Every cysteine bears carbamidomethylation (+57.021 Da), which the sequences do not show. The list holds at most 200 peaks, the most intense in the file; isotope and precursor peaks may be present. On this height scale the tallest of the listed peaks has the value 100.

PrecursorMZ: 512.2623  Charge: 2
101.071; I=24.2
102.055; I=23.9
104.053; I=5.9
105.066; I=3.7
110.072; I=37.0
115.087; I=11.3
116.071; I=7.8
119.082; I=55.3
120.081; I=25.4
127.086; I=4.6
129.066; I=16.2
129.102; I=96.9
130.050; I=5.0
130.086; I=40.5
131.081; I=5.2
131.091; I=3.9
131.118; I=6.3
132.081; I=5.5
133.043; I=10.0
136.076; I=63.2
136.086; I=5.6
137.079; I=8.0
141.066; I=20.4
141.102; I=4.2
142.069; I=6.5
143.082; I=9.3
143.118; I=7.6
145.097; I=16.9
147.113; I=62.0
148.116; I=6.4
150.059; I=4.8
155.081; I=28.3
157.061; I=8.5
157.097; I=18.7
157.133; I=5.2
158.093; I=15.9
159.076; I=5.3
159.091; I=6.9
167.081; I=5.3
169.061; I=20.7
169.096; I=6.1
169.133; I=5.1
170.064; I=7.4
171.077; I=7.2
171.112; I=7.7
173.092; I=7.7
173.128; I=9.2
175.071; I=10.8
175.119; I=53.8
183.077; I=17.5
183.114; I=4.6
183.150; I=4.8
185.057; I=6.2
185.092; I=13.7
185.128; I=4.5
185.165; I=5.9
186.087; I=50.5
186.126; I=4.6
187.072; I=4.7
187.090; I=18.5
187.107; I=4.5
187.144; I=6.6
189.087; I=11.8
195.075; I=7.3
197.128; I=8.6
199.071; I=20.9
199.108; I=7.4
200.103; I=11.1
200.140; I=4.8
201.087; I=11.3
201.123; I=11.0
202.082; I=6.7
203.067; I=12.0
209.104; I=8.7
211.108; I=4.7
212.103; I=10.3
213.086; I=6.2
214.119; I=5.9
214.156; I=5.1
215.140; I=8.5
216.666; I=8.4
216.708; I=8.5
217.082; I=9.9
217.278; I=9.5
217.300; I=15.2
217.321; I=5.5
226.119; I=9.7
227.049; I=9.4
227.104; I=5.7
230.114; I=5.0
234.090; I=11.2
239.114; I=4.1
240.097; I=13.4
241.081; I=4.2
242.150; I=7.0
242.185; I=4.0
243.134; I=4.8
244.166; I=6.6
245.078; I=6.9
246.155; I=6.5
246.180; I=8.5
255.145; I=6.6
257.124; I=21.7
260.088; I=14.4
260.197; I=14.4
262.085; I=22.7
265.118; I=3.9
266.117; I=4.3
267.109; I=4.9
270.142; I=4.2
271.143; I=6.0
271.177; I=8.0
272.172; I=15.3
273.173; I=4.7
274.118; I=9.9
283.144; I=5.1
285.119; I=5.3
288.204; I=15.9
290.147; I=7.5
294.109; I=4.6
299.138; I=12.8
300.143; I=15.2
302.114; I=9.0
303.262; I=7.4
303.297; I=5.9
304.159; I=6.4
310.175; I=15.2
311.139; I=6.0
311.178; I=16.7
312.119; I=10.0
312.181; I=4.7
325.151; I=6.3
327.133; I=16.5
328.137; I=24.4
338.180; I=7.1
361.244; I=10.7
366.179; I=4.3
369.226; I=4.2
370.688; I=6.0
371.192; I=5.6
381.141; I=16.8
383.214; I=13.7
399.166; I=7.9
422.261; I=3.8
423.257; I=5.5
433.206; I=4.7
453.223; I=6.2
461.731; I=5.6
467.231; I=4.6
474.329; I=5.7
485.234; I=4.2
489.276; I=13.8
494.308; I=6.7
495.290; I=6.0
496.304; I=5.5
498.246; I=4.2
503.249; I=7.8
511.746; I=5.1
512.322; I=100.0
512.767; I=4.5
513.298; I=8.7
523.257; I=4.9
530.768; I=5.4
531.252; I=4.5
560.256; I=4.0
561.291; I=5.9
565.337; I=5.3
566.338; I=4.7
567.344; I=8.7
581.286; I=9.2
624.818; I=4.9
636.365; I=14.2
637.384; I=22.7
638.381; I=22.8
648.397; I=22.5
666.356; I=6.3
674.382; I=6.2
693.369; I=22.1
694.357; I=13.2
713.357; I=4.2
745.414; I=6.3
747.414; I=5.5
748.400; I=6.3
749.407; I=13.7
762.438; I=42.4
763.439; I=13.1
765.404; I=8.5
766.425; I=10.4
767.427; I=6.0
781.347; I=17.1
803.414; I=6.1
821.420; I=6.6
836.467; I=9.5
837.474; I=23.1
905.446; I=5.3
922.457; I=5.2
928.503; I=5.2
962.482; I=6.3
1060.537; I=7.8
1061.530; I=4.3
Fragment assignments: 129.102 y1-H2O, 130.086 y1-NH3, 131.091 y1-NH3 isotope, 133.043 C(cam) immonium, 147.113 y1, 148.116 y1 isotope, 234.090 a2, 242.185 y2-H2O, 260.197 y2, 262.085 b2, 361.244 y3, 453.223 y8-NH3^2, 461.731 y8^2, 474.329 y4, 503.249 parent-H2O^2, 648.397 y6, 745.414 y7-NH3, 762.438 y7, 763.439 y7 isotope, 905.446 y8-NH3, 922.457 y8
Proposed peptide: TCNSSLTLK
Certainty: very likely, 90%
Modified residues: only the fixed ones
Theoretical neutral mass: 1022.5066 Da
Error: +3.3 ppm
Matched intensity: 17%
Bond coverage: 7 of 8
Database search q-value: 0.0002
Source protein: Metabotropic glutamate receptor 5 (GRM5, P41594)
Residues: 380-388
Taxon: Homo sapiens
Precursor neutral mass: 1022.510 Da
Order not shown by the fragments: none

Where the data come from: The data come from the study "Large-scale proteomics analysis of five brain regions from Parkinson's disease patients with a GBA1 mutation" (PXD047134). The sample material stems from Homo sapiens. Digestion protease: trypsin. The measurements used Q Exactive HF as the mass spectrometer and HCD for fragmentation.